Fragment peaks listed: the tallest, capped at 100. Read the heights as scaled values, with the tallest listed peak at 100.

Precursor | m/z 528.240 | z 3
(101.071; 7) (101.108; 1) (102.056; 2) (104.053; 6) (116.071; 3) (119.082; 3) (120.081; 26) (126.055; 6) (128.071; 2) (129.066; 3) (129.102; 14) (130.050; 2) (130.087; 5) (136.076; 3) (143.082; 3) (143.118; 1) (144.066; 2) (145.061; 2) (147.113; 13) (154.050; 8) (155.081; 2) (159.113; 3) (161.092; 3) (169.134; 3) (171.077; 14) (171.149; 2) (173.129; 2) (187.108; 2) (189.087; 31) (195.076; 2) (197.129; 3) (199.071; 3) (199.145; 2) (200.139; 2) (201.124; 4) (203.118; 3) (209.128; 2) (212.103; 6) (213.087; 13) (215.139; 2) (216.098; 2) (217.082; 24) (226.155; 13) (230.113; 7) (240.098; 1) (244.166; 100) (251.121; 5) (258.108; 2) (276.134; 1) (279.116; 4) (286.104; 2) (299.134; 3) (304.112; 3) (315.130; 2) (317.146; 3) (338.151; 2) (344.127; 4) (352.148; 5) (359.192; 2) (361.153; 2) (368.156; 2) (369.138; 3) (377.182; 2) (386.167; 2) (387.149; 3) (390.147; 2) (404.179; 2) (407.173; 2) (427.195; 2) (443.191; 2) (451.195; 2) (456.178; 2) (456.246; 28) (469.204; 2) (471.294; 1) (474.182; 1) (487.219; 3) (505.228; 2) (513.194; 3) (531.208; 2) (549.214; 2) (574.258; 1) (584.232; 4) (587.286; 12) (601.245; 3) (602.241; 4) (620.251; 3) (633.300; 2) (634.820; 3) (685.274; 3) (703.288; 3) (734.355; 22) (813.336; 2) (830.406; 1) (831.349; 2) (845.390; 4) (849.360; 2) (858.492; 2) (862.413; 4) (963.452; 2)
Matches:
* SESTSGATQFMPDPK: 0.99
Modified residues: none; Organism: Homo sapiens; Order not shown by the fragments: S1-E2, T4-G6
Assigned peaks:
mz,ion
147.113,y1
244.166,y2
359.192,y3
456.246,y4
587.286,y5
734.355,y6
862.413,y7
217.082,b2
304.112,b3
549.214,b6
620.251,b7
849.360,b9
129.102,y1-H2O
130.087,y1-NH3
226.155,y2-H2O
845.390,y7-NH3
199.071,b2-H2O
286.104,b3-H2O
387.149,b4-H2O
474.182,b5-H2O
531.208,b6-H2O
602.241,b7-H2O
703.288,b8-H2O
831.349,b9-H2O
189.087,a2
129.066,int(GA)
145.061,int(SG)
212.103,int(TQ-H2O)
213.087,int(PD)
216.098,int(SGA)
230.113,int(TQ)
251.121,int(FM-CO)
276.134,int(QF)
279.116,int(FM)
317.146,int(TSGA)
344.127,int(MPD)
377.182,int(TQF)
407.173,int(QFM)
101.071,Imm-Q
101.108,Imm-K
102.056,Imm-E
104.053,Imm-M
120.081,Imm-F

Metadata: The sample comes from Homo sapiens. Experimental condition: material: colorectal tissue, microdissected cells (FFPE); clinical group: adenoma. Proteins were cut into peptides with trypsin. The peptide ions were fragmented by HCD.